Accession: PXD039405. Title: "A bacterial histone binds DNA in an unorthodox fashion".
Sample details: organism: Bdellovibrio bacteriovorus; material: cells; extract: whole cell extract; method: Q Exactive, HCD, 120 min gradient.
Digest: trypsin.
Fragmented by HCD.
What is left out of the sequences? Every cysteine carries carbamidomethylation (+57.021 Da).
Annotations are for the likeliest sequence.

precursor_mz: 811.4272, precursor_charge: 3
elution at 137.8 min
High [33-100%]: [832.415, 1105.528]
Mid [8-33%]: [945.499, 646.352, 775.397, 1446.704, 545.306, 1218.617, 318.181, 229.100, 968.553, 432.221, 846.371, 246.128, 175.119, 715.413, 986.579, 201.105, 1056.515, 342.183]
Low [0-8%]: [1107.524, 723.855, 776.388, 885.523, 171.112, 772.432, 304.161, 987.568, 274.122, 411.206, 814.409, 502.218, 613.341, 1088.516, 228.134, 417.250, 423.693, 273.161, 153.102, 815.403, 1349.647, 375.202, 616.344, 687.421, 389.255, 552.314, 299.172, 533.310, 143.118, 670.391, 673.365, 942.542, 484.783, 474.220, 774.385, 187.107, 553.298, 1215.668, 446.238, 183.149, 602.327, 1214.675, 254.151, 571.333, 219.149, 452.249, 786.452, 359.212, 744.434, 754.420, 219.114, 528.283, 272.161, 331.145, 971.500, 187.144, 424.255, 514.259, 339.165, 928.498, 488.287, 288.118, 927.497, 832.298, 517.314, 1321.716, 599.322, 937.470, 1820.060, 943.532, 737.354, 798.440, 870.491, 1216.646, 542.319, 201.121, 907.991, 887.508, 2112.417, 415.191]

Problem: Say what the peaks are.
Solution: y1 175.119 | y2 304.161 | y3 432.221 | y4++ 273.161 | y5 646.352 | y6 775.397 | y7 832.415 | y8 945.499 | y9 1105.528 | y10 1218.617 | y11 1349.647 | y12 1446.704 | y12++ 723.855 | y13++ 774.385 | b2 171.112 | b3 318.181 | b4 417.250 | b5 545.306 | b6 602.327 | b7 715.413 | b8 772.432 | b9 885.523 | b10 986.579 | b12 1214.675 | y3-NH3 415.191 | y7-H2O 814.409 | y7-NH3 815.403 | y8-H2O 927.497 | y9-NH3 1088.516 | b2-H2O 153.102 | b5-NH3 528.283 | b8-H2O 754.420 | b10-H2O 968.553 | a2 143.118 | a4 389.255 | a5 517.314 | a7 687.421 | PM-CO internal 201.105 | AF internal 219.114 | VQ internal 228.134 | PM internal 229.100 | LC-CO internal 246.128 | GLT-H2O internal 254.151 | GLT internal 272.161 | LC internal 274.122 | GET internal 288.118 | QGL internal 299.172 | CIG internal 331.145 | PML internal 342.183 | FVQ internal 375.202 | AFVQ internal 446.238 | PMLC internal 502.218 | y8-H2O isotope 928.498 | b12 isotope 1215.668

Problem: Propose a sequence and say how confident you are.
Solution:
1) VAFVQGLGLTPMLCIGETLQER - 99%

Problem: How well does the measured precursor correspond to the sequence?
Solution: The calculated m/z comes out at 811.4274, for an error of -0.2 ppm.